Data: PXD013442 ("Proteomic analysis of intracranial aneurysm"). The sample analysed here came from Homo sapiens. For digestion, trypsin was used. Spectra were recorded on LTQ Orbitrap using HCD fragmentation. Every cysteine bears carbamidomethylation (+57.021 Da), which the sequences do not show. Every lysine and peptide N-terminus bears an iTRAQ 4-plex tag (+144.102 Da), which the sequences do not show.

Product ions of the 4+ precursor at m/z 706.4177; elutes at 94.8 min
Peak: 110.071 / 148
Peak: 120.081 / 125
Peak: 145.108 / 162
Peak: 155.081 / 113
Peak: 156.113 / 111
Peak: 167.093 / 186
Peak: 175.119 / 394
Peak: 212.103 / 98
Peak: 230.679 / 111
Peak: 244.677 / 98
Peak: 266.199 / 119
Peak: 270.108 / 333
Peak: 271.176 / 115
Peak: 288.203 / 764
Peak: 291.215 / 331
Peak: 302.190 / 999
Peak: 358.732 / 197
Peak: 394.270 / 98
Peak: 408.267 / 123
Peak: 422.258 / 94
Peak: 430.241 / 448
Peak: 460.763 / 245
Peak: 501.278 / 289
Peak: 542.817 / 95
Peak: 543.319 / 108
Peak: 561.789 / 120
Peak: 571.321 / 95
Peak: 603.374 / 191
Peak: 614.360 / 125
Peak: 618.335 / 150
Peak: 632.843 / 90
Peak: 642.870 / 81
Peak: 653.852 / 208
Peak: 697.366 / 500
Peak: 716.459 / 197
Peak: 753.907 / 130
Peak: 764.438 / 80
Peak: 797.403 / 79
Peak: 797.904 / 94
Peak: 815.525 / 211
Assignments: y1 at 175.119 | y2 at 288.203 | y5 at 571.321 | y11^2+ at 642.870 | b2^2+ at 244.677 | b3 at 603.374 | b3^2+ at 302.190 | b4 at 716.459 | b4^2+ at 358.732 | b5 at 815.525 | b5^2+ at 408.267 | b8^2+ at 542.817 | y2-17 at 271.176 | internal PG at 155.081 | internal PGD at 270.108 | tag ion at 145.108 | b8^2+ isotope at 543.319
Peptide matches:
#1 AKDIVPGDIVEIAVGDKVPADIR | high, 90%
Modifications: only the fixed ones | Chemical formula: C118[13C]9H216N31[15N]3O37 | Monoisotopic mass: 2821.6279 Da | Precursor error: +4.9 ppm | Source protein: Sarcoplasmic/endoplasmic reticulum calcium ATPase 2 (ATP2A2, P16615) | Protein positions: 142-164 | Order not fixed by the main ion series: A1-K2, P6-D8, I9-I12, A13-V18, P19-D21